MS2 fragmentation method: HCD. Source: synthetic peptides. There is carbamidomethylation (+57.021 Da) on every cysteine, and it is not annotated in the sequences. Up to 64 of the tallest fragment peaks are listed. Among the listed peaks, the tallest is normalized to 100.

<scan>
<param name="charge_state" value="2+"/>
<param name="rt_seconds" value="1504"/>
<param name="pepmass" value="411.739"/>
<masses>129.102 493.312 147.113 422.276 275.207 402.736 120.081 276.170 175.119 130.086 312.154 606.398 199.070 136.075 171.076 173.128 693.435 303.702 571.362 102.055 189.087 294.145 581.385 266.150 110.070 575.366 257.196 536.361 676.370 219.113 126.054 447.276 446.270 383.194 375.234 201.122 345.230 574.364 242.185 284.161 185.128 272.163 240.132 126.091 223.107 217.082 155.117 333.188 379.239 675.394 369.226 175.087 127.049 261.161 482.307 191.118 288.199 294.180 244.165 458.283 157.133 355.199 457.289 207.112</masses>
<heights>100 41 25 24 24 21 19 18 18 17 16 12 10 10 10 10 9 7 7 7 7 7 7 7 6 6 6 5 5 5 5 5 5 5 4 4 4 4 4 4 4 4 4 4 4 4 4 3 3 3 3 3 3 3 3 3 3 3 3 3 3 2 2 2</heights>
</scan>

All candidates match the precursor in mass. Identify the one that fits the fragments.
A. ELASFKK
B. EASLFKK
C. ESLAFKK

C
b and y ion matches: 5 for A, 5 for B and 9 for C.

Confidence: 0.99
Assigned peaks: a1 = 102.055, imm F = 120.081, y1-H2O = 129.102, y1-NH3 = 130.086, y1 = 147.113, int LA-CO = 157.133, int SL-CO = 173.128, int LA = 185.128, a2 = 189.087, int AF-CO = 191.118, b2-H2O = 199.070, int SL = 201.122, b2 = 217.082, int AF = 219.113, y2-H2O = 257.196, int SLA = 272.163, y2 = 275.207, int FK = 276.170, y5++ = 303.702, b3-H2O = 312.154, b4-H2O = 383.194, prec-H2O++ = 402.736, y3 = 422.276, y4 = 493.312, y5 = 606.398, b6 = 676.370, y6 = 693.435